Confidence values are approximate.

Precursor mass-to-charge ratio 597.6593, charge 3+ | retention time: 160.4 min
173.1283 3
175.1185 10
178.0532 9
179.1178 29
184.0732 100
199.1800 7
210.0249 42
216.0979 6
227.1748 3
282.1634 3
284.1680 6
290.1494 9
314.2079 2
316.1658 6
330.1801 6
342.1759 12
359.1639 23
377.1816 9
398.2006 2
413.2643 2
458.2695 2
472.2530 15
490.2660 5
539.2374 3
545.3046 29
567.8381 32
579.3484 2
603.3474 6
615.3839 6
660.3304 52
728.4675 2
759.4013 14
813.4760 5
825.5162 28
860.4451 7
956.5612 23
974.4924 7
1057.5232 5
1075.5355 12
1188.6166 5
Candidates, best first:
- (+43.01)-VFSIIITNTVDSVPSR [0.85]
Mods: carbamylation on the N-terminus
Elemental formula: C79H131N21O26
Theoretical neutral mass: 1789.9574 Da
Bond coverage: 12 of 15
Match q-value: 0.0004
Residues whose order the peaks leave open: V1-F2, V13-S15
Peaks accounted for: y1 (175.12), b2 (290.15), int(SII) (314.21), y3-NH3 (342.18), b3 (377.18), y4 (458.27), b4-H2O (472.25), b4 (490.27), y5 (545.30), b5 (603.35), y6 (660.33), y7 (759.40), y8 (860.45), y9 (974.49), y10-H2O (1057.52), y10 (1075.54), y11 (1188.62)

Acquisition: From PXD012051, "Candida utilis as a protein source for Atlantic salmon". Source organism: Salmo salar. Conditions of this sample: material: blood plasma. Peptides were produced with trypsin as the protease. Analysis was carried out on Q Exactive.